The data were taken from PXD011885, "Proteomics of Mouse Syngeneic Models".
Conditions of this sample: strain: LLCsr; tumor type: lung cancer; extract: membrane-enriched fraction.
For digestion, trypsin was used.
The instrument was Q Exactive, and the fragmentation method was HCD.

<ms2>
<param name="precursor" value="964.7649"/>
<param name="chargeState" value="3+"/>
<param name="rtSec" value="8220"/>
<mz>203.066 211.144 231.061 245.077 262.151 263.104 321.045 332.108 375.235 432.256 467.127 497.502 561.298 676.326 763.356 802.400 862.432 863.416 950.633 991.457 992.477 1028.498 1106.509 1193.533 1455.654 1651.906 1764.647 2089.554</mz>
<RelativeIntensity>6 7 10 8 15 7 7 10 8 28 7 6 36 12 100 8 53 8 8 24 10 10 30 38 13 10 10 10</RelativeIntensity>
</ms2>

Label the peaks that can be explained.
203.066 (a2), 211.144 (PL internal), 231.061 (b2), 245.077 (DE internal), 262.151 (y2), 263.104 (FD internal), 332.108 (b3), 375.235 (y3), 432.256 (y4), 561.298 (y5), 676.326 (y6), 763.356 (y7), 802.400 (b7), 862.432 (y8), 1193.533 (y11)

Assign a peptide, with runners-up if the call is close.
DDTPLFLNDTSAFDFSDEVSDEGLSR (high)

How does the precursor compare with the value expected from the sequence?
Referenced to the computed m/z of 964.7613, the error is +3.7 ppm.

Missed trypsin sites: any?
No missed cleavages.

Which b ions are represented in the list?
b2, b3 and b7.

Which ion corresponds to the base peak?
At m/z 763.356 the ion is y7, which denotes the last 7 residues (SDEGLSR), charge 1+.